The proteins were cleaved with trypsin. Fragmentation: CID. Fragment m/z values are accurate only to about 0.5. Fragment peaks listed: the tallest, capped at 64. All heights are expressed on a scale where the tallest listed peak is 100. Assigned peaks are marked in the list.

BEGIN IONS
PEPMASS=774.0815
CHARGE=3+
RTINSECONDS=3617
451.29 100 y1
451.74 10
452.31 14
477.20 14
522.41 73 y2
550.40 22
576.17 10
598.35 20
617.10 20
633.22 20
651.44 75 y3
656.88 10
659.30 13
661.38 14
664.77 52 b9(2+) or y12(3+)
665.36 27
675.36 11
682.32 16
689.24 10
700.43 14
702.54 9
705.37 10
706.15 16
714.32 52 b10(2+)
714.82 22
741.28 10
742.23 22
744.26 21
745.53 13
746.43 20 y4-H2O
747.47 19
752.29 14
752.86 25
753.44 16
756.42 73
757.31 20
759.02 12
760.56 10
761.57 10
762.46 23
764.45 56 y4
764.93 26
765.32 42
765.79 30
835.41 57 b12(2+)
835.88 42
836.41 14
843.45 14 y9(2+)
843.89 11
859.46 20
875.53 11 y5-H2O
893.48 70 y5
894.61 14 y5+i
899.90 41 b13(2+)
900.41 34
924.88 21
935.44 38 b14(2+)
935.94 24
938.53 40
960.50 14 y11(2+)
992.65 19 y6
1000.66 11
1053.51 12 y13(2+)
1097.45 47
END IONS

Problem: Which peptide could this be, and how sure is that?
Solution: DVDAAYM(+15.99)NK(+304.21)VELEAK(+304.21) (prob. 0.99)

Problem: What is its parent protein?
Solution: Keratin, type II cytoskeletal 75 (KRT75, O95678), residues 259 to 273 (not unique: other genes encoding it, 1).

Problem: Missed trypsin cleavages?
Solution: 1 missed: after K9.